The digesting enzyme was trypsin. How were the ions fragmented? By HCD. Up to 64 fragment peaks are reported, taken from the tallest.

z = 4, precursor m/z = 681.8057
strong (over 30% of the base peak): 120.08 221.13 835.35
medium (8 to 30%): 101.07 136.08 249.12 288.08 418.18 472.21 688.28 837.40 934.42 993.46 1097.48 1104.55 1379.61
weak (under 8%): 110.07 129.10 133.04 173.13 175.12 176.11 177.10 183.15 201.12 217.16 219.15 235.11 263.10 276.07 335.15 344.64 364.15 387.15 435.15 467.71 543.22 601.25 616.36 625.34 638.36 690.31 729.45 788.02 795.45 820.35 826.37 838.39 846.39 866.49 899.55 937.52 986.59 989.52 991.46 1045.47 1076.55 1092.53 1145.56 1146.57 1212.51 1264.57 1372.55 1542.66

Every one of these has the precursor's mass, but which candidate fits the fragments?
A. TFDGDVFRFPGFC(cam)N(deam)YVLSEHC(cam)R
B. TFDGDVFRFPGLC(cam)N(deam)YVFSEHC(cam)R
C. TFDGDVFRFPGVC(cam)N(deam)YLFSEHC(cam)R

B, sequence TFDGDVFRFPGLC(cam)N(deam)YVFSEHC(cam)R.

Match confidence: 0.99
Matched peaks: a2+ (221.13); y6+ (835.35); imm(F) (120.08); imm(Y) (136.08); y5+ (688.28); y7+ (934.42); internal-DGD (288.08); b2+ (249.12); y3+ (472.21); y8+ (1097.48); y6++ (418.18); y4+ (601.25); internal-PGLC(cam)N(deam) (543.22); y16++ (1045.47); imm(C(cam)) (133.04); y9+ (1212.51); internal-C(cam)N(deam) (276.07); y12+ (1542.66); y5++ (344.64); y1+ (175.12); y7++ (467.71); y2+ (335.15); y10+ (1372.55); y13++ (820.35); internal-FS (235.11); b3+ (364.15); imm(H) (110.07); internal-DGDV (387.15); internal-FD (263.10); internal-FDGD (435.15)